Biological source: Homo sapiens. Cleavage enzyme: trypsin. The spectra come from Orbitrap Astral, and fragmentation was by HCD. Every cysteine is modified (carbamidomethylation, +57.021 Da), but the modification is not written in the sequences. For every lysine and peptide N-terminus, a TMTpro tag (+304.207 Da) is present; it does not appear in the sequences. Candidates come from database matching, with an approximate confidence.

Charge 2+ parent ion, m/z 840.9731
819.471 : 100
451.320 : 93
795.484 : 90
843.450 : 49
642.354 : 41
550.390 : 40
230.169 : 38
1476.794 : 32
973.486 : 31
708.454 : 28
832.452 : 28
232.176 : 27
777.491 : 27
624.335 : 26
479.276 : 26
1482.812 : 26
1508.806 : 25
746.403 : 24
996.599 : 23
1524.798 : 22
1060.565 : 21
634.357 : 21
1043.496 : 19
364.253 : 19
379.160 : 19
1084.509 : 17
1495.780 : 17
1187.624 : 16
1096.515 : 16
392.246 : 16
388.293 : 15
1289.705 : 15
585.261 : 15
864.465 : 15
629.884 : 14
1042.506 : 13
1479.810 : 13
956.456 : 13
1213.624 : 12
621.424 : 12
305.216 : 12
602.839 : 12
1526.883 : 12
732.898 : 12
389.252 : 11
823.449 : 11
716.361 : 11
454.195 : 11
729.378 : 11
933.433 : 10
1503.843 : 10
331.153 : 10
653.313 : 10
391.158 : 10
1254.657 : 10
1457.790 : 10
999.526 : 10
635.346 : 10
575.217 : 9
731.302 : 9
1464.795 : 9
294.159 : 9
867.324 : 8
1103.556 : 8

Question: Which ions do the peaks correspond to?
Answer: 451.32 [y1], 550.39 [y2], 621.42 [y3], 708.45 [y4], 795.48 [y5], 1289.71 [y9], 392.25 [b1], 479.28 [b2], 642.35 [b3], 729.38 [b4], 973.49 [b6], 777.49 [y5-H2O], 624.34 [b3-H2O], 956.46 [b6-NH3], 1042.51 [b7-H2O], 1043.50 [b7-NH3], 1213.62 [b9-NH3], 364.25 [a1], 832.45 [parent-NH3(2+)], 305.22 [intact tag]

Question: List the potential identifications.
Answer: SSYSR(cit)SSAVK
Confidence: 90%
Other possibilities: none in contention

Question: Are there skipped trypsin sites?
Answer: No, none.

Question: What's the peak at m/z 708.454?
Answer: m/z 708.454 is identified as y4, representing the last 4 residues (SAVK), charge 1+.

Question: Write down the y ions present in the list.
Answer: y1, y2, y3, y4, y5 and y9.

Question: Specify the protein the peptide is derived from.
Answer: Serine/threonine-protein kinase DCLK2 (DCLK2, Q8N568), residues 293 to 302.